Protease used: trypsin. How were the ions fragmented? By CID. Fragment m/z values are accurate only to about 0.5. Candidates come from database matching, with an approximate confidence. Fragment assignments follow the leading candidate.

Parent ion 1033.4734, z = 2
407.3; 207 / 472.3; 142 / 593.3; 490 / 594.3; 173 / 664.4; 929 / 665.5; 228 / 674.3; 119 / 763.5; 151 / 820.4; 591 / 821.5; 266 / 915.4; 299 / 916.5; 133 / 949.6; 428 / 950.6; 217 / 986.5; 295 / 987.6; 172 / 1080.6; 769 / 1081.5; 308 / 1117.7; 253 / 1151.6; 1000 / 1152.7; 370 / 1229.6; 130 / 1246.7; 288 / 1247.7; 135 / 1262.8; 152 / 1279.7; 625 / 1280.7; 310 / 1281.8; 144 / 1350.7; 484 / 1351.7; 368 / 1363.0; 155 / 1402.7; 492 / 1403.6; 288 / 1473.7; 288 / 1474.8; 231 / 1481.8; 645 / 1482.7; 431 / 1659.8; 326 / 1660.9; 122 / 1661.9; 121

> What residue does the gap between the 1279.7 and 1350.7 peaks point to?
The spacing of 71.0 matches alanine (A), whose residue mass is 71.0.

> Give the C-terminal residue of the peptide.
K, that is, lysine.

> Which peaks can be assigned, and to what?
y3 (407.3), y4 (593.3), y5 (664.4), y6 (763.5), y7 (820.4), y8 (949.6), y9 (1080.6), y10 (1151.6), y11 (1279.7), y12 (1350.7), y13 (1481.8), b4 (472.3), b8 (915.4), b9 (986.5), b10 (1117.7), b11 (1246.7), b13 (1402.7), b14 (1473.7), b15 (1659.8), b11-NH3 (1229.6), y4 isotope (594.3), y5 isotope (665.5), y7 isotope (821.5), b8 isotope (916.5), y8 isotope (950.6), b9 isotope (987.6), y9 isotope (1081.5), y10 isotope (1152.7), b11 isotope (1247.7), y11 isotope (1280.7), y12 isotope (1351.7), b13 isotope (1403.6), b14 isotope (1474.8), y13 isotope (1482.7), b15 isotope (1660.9)

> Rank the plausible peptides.
* INDEIMAQAMEGVAWMEK, probability 0.99

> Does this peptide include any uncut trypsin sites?
Zero.

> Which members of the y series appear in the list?
y3, y4, y5, y6, y7, y8, y9, y10, y11, y12 and y13.

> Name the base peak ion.
m/z 1151.6 is identified as y10, representing the last 10 residues (AMEGVAWMEK), charge 1+.

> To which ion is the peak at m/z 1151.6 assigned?
m/z 1151.6, ion y10, the last 10 residues (AMEGVAWMEK), charge 1+.